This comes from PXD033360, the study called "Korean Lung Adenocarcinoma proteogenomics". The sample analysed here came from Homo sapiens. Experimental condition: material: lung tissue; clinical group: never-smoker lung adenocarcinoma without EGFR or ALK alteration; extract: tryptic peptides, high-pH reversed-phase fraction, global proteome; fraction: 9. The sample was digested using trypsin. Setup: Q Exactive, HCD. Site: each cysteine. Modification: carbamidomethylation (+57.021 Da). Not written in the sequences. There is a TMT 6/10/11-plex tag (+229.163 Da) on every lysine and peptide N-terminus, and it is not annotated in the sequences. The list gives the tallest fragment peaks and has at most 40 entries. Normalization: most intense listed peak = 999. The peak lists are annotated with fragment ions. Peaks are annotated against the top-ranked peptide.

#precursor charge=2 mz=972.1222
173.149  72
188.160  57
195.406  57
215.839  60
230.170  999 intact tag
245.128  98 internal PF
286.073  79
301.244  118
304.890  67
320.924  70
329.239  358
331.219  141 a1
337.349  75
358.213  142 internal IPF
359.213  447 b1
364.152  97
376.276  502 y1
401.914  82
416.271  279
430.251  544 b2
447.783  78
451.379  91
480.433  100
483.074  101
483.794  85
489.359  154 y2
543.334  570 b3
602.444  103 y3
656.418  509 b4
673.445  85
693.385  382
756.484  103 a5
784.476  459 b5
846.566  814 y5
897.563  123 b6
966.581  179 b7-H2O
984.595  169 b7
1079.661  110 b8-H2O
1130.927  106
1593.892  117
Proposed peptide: EALLQISIPFLLK
Conf.: confident, 99%
PTMs: only the fixed ones
Precursor error: +1.3 ppm
Backbone bonds with an ion: 11 of 12
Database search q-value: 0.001
From protein: Protein Niban 2 (NIBAN2, Q96TA1)
Residues: 494-506
Species: Homo sapiens
Measured neutral mass: 1942.230 Da